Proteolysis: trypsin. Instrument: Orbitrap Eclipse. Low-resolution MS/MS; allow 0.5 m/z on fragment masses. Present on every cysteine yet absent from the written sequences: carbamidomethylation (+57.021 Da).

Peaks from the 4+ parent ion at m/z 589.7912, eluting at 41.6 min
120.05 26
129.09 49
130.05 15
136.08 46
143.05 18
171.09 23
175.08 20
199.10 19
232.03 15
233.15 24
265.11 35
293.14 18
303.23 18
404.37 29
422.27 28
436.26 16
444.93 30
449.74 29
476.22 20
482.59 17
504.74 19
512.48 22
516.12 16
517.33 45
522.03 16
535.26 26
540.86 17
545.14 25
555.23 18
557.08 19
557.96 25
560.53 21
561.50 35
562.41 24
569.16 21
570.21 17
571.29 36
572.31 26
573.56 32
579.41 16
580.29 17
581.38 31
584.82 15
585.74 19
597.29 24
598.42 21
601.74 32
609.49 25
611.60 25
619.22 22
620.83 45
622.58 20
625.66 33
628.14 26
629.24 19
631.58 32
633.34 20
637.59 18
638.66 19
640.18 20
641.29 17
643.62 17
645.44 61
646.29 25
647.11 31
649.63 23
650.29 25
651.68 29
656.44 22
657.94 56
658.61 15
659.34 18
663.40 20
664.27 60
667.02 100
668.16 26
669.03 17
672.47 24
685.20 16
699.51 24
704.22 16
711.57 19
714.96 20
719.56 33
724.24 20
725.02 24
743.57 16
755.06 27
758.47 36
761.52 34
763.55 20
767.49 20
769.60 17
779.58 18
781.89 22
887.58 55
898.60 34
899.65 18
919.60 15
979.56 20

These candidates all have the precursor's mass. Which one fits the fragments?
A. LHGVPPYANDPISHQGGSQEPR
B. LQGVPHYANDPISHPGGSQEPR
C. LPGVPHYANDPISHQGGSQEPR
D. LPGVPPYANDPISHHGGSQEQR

Option D, LPGVPPYANDPISHHGGSQEQR. The b and y ions that match come to 14 for A, 10 for B, 14 for C and 17 for D.

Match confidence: 99%
Ions assigned:
136.08 immonium Y
175.08 y1
303.23 y2
560.53 y4
561.50 b6 or b11++
664.27 y18+++
667.02 y12++
761.52 y7
898.60 y8 or y16++